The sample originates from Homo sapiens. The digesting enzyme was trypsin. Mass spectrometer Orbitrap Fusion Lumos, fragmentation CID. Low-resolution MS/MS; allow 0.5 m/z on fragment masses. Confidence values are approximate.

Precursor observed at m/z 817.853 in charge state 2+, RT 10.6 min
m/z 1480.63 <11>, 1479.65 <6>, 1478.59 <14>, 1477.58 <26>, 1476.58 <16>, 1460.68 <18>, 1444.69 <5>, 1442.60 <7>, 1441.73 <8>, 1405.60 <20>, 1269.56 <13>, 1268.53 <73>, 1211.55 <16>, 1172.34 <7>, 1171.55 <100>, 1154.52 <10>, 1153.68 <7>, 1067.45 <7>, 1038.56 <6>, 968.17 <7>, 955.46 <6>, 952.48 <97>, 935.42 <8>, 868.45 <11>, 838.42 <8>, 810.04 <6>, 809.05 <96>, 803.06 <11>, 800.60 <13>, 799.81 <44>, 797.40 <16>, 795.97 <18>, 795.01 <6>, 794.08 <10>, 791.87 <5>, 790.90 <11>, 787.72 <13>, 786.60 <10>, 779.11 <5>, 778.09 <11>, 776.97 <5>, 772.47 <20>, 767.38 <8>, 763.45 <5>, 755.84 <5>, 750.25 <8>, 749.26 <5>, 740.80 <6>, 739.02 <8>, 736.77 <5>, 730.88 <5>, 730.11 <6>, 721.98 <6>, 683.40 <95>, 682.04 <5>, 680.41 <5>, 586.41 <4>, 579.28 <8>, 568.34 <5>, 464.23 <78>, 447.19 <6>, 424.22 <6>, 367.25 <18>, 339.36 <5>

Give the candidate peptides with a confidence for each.
  [+229.1629]-HGGSDNASTDC[+57.0215]ER [99%]

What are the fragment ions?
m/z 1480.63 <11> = ?, 1479.65 <6> = ?, 1478.59 <14> = ?, 1477.58 <26> = ?, 1476.58 <16> = ?, 1460.68 <18> = b(12), 1444.69 <5> = ?, 1442.60 <7> = ?, 1441.73 <8> = ?, 1405.60 <20> = ?, 1269.56 <13> = y(12)+i, 1268.53 <73> = y(12), 1211.55 <16> = y(11), 1172.34 <7> = ?, 1171.55 <100> = b(10), 1154.52 <10> = y(10), 1153.68 <7> = b(10)-H2O, 1067.45 <7> = y(9), 1038.56 <6> = b(9)-H2O, 968.17 <7> = ?, 955.46 <6> = b(8), 952.48 <97> = y(8), 935.42 <8> = y(8)-NH3, 868.45 <11> = b(7), 838.42 <8> = y(7), 810.04 <6> = ?, 809.05 <96> = precursor-H2O^2, 803.06 <11> = ?, 800.60 <13> = ?, 799.81 <44> = ?, 797.40 <16> = b(6), 795.97 <18> = ?, 795.01 <6> = ?, 794.08 <10> = ?, 791.87 <5> = ?, 790.90 <11> = ?, 787.72 <13> = ?, 786.60 <10> = ?, 779.11 <5> = ?, 778.09 <11> = ?, 776.97 <5> = ?, 772.47 <20> = ?, 767.38 <8> = y(6), 763.45 <5> = ?, 755.84 <5> = ?, 750.25 <8> = y(6)-NH3, 749.26 <5> = y(6)-H2O, 740.80 <6> = ?, 739.02 <8> = ?, 736.77 <5> = ?, 730.88 <5> = ?, 730.11 <6> = ?, 721.98 <6> = ?, 683.40 <95> = b(5), 682.04 <5> = ?, 680.41 <5> = y(5), 586.41 <4> = ?, 579.28 <8> = y(4), 568.34 <5> = b(4), 464.23 <78> = y(3), 447.19 <6> = y(3)-NH3, 424.22 <6> = b(2), 367.25 <18> = b(1), 339.36 <5> = a(1)

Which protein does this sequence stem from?
Nardilysin (NRDC, O43847), residues 259 to 271.